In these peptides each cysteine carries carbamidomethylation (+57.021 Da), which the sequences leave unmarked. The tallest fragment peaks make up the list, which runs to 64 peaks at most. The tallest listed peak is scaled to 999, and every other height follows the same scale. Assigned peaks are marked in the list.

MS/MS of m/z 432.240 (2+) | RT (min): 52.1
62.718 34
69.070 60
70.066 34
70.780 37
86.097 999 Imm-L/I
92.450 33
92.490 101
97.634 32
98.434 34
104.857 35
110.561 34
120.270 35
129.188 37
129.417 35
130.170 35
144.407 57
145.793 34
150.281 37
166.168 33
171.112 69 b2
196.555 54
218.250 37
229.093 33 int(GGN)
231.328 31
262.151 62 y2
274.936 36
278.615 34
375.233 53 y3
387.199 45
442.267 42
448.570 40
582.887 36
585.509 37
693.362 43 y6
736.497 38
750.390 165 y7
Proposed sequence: IGGNFLSR
P(correct): 0.98
Alternative assignments: -
Mods: none | Molecular formula: C38H62N12O11 | Intensity explained: 55% | Backbone bonds with an ion: 4 of 7 | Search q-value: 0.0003 | Observed mass: 862.465 Da | Stretches of unproven order: G3-F5, S7-R8

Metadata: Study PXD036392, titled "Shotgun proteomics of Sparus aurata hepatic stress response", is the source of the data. This one is from Sparus aurata. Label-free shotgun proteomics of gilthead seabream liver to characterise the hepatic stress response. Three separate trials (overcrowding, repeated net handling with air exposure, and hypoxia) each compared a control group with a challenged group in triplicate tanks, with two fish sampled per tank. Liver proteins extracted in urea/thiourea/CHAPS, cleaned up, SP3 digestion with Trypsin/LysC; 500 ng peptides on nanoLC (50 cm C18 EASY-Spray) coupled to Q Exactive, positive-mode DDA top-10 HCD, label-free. Sample conditions: material: liver; trial: net handling; time: 45 days. Digestion was done with trypsin. These spectra were measured on Q Exactive.